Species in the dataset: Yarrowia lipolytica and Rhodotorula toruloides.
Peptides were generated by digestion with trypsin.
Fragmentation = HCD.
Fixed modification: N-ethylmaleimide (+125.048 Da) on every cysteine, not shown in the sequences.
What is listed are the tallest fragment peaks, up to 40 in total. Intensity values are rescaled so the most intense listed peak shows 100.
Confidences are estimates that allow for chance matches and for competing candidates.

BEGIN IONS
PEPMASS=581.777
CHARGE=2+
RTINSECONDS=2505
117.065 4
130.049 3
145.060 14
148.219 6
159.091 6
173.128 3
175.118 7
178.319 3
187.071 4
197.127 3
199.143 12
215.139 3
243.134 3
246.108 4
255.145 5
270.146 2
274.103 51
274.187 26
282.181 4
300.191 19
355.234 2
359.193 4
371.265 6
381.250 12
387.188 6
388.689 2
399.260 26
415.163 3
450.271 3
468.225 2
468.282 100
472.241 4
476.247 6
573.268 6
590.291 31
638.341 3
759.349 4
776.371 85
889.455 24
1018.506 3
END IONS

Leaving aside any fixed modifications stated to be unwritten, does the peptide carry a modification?
No, none to report.

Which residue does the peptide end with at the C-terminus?
Arginine, i.e. R.

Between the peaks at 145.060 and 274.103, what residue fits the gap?
Observed difference: 129.043. Matching residue: glutamate (E). Residue mass: 129.043.

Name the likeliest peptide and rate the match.
SGEIWNSDVR
Assignment confidence: 0.99

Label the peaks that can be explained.
175.118 → y1
274.187 → y2
476.247 → y4
590.291 → y5
776.371 → y6
388.689 → y6++
889.455 → y7
1018.506 → y8
145.060 → b2
274.103 → b3
387.188 → b4
573.268 → b5
759.349 → y6-NH3
117.065 → a2
246.108 → a3
359.193 → a4
187.071 → int. GE
215.139 → int. EI-CO
243.134 → int. EI
159.091 → immonium W